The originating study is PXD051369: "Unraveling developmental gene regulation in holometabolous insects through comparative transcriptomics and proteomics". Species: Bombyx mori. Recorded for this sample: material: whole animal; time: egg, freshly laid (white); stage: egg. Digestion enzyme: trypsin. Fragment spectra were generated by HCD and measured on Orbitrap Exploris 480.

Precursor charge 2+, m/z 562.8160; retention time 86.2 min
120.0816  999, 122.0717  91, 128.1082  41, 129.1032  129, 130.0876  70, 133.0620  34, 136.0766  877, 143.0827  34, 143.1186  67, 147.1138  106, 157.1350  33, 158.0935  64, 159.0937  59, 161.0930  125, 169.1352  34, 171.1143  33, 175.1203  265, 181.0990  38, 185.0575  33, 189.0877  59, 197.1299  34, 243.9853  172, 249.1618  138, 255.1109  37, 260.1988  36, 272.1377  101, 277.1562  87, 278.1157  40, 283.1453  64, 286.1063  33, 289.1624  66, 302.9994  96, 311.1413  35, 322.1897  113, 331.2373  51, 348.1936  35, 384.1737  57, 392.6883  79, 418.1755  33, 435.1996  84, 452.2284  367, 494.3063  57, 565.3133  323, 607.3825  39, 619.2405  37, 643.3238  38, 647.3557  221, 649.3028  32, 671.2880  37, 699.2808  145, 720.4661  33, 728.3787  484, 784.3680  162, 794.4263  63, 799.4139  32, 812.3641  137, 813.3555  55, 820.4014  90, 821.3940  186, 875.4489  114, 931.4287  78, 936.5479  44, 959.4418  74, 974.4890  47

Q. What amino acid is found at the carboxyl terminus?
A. That is lysine (K).

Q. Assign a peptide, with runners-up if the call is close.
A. TSDTLLYALK 99%

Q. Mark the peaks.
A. y1-H2O at 129.10 | y1-NH3 at 130.09 | immonium Y at 136.08 | y1 at 147.11 | a2 at 161.09 | b2 at 189.09 | y2 at 260.20 | b3-H2O at 286.11 | y3 at 331.24 | int(LYA) at 348.19 | y4 at 494.31 | y5 at 607.38 | y6 at 720.47 | y8 at 936.55